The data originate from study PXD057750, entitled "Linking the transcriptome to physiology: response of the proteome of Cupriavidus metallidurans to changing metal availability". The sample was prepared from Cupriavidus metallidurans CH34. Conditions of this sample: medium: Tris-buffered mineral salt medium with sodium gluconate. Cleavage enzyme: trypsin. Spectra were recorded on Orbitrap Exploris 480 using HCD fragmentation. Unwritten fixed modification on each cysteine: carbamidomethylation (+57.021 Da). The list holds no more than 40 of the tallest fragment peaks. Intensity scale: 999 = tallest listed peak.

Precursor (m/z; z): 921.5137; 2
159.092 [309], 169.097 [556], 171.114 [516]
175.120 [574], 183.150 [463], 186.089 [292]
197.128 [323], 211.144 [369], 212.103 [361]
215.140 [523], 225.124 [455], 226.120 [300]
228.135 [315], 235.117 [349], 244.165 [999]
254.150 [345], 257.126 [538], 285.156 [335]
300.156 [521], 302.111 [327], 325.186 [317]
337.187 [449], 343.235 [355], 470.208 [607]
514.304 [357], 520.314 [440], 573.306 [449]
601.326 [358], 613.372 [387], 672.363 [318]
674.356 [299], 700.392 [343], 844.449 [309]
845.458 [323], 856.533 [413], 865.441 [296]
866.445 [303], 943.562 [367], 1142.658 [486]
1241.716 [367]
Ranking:
- ELGMGIVQASPFGLVVPK (90%)
PTMs: none
Molecular formula: C85H140N20O23S
Calculated monoisotopic mass: 1841.0121 Da
Precursor mass error: +0.4 ppm
Explained intensity: 36%
Cleavages seen: 7 of 17
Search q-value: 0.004
Source protein: Extra-cytoplasmic Solute Receptor (bug, Q1LMA5)
Species: Cupriavidus metallidurans
Order not shown by the fragments: E1-G3, M4-I6, Q8-A9, P11-V15, P17-K18
Peaks accounted for:
y2: 244.165
y3: 343.235
y8: 856.533
y9: 943.562
y11: 1142.658
y12: 1241.716
b3: 300.156
b2-18: 225.124
b5-18: 470.208
a2: 215.140
int(PFGLV): 514.304
int(PFGLVV): 613.372